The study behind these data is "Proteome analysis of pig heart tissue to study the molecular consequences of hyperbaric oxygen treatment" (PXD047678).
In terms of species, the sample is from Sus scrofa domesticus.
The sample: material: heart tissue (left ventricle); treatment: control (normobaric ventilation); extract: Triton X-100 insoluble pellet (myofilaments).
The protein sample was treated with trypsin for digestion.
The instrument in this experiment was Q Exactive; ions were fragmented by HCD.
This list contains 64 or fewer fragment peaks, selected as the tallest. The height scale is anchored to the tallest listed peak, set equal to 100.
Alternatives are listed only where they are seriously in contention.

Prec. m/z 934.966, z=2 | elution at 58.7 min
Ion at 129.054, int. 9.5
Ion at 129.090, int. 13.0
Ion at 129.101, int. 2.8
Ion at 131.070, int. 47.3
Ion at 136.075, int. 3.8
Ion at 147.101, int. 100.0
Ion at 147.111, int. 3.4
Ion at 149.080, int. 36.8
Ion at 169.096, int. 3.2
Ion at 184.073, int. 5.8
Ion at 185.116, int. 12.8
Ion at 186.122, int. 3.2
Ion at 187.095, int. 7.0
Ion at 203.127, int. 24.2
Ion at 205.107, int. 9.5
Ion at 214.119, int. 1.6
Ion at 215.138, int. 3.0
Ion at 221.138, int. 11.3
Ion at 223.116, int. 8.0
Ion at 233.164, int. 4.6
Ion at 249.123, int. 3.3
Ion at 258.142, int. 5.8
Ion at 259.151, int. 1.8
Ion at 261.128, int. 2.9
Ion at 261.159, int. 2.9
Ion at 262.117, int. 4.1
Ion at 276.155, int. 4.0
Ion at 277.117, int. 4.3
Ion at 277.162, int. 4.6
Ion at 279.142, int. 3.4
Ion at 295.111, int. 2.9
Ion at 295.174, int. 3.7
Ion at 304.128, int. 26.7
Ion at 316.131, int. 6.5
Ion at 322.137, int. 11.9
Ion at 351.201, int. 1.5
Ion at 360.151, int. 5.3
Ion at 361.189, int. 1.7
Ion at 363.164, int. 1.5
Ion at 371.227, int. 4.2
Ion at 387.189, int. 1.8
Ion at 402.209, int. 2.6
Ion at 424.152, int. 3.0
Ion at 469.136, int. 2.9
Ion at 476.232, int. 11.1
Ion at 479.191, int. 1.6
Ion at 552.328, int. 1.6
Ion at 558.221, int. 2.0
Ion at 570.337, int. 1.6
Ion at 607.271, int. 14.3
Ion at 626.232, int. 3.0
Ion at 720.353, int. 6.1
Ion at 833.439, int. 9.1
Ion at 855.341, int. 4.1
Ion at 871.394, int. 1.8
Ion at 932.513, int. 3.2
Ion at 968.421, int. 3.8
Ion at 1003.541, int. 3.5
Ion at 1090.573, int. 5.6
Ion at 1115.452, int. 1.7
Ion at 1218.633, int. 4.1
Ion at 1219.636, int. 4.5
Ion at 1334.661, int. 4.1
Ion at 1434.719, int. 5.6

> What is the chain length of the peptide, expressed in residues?
18 residues.

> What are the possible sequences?
SSFLTDGASAVLIMAEEK [near certain]

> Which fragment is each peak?
y1-H2O 129.10; y1 147.11; y2-H2O 258.14; y2 276.16; b3-H2O 304.13; b3 322.14; internal-SAVL 371.23; y3-H2O 387.19; y4 476.23; y5 607.27; y6 720.35; y7 833.44; y8 932.51; y9 1003.54; y10 1090.57; y12 1218.63; y12 isotope 1219.64